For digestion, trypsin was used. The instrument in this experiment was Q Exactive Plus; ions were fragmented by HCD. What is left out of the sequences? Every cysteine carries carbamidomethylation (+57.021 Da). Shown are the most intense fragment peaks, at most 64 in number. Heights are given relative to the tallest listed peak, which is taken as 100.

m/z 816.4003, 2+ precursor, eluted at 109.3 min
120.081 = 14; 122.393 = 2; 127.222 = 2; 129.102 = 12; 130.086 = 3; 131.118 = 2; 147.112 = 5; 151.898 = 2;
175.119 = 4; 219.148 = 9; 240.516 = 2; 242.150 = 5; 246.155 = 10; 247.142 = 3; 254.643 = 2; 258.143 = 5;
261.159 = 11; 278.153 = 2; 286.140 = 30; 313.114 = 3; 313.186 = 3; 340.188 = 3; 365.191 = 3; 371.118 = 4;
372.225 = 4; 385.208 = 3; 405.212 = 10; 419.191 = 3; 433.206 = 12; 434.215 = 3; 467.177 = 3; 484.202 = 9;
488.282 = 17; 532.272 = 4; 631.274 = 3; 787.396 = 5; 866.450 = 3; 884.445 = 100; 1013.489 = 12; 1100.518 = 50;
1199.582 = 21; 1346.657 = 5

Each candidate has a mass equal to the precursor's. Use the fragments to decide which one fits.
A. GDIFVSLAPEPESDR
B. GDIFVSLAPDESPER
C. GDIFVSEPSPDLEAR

The answer is C. Number of matched b and y ions: 8 for A, 8 for B and 12 for C.

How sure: very strong
Peak annotations: y8+ (884.445); y10+ (1100.518); b3+ (286.140); y11+ (1199.582); y4+ (488.282); imm(F) (120.081); b4+ (433.206); y9+ (1013.489); internal-IF (261.159); a4+ (405.212); y2+ (246.155); internal-FV-CO (219.148); y12+ (1346.657); a3+ (258.143); y7+ (787.396); y1+ (175.119); b5+ (532.272); internal-FV (247.142); y8-NH3++ (434.215)